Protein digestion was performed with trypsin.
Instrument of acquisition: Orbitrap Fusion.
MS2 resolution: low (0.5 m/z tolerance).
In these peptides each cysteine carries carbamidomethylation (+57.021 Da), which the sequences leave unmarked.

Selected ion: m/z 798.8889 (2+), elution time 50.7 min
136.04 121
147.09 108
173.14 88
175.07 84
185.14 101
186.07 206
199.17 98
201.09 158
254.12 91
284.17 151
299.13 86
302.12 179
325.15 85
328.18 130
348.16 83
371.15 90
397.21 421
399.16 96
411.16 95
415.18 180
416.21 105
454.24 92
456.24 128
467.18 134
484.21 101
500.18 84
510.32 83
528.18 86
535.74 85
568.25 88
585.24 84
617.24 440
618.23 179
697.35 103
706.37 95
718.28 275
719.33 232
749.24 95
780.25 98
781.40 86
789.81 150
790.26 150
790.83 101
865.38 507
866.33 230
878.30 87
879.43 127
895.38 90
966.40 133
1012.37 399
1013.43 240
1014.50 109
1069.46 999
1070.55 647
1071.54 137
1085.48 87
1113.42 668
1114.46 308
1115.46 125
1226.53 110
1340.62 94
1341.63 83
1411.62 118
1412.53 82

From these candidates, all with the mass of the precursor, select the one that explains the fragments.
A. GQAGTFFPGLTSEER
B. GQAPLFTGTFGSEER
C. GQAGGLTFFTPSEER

GQAGGLTFFTPSEER, candidate C.

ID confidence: 99%
Identified fragments:
  175.07 y(1)
  186.07 b(2)
  371.15 b(5)
  415.18 y(3)-H2O
  456.24 a(6)
  467.18 b(6)-NH3
  484.21 b(6)
  568.25 b(7)-NH3
  585.24 b(7)
  617.24 y(5)
  618.23 y(5)+i
  706.37 y(13)^2
  718.28 y(6)
  789.81 p-H2O^2
  865.38 y(7)
  866.33 y(7)+i
  879.43 b(9)
  1012.37 y(8)
  1013.43 y(8)+i
  1113.42 y(9)
  1114.46 y(9)+i
  1226.53 y(10)
  1340.62 y(12)
  1341.63 y(12)+i
  1411.62 y(13)
  1412.53 y(13)+i